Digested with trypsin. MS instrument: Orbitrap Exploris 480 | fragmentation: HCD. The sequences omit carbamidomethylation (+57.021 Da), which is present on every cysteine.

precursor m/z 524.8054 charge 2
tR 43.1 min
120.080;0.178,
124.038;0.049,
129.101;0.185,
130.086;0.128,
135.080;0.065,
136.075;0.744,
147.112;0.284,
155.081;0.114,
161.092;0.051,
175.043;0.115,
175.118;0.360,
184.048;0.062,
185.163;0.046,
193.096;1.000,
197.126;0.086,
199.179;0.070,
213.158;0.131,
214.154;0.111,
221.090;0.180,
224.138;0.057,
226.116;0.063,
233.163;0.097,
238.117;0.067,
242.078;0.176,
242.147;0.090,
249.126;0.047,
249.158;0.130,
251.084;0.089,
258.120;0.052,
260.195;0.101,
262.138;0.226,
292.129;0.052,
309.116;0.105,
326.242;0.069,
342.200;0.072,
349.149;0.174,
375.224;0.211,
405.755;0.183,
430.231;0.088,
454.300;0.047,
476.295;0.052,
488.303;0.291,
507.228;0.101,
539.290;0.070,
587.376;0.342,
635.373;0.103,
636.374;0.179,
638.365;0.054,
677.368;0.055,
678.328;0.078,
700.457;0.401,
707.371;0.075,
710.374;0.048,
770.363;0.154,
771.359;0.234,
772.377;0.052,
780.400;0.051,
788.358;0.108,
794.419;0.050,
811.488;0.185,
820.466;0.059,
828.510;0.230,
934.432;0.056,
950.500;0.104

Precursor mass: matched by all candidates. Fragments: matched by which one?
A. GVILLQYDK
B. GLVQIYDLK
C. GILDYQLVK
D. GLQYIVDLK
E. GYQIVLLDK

Option E, GYQIVLLDK. For the b and y ions, the match counts are 2 for A, 3 for B, 1 for C, 4 for D and 9 for E.

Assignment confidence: almost certain, 99%
Fragment assignments:
m/z 129.101: y1-H2O
m/z 130.086: y1-NH3
m/z 136.075: imm Y
m/z 147.112: y1
m/z 185.163: int. IV-CO
m/z 193.096: a2
m/z 213.158: int. IV
m/z 214.154: int. QI-CO
m/z 221.090: b2
m/z 242.147: int. QI
m/z 262.138: y2
m/z 292.129: int. YQ
m/z 326.242: int. IVL
m/z 342.200: int. LLD
m/z 349.149: b3
m/z 375.224: y3
m/z 405.755: y7-H2O^2
m/z 454.300: int. QIVL
m/z 488.303: y4
m/z 587.376: y5
m/z 700.457: y6
m/z 811.488: y7-NH3
m/z 828.510: y7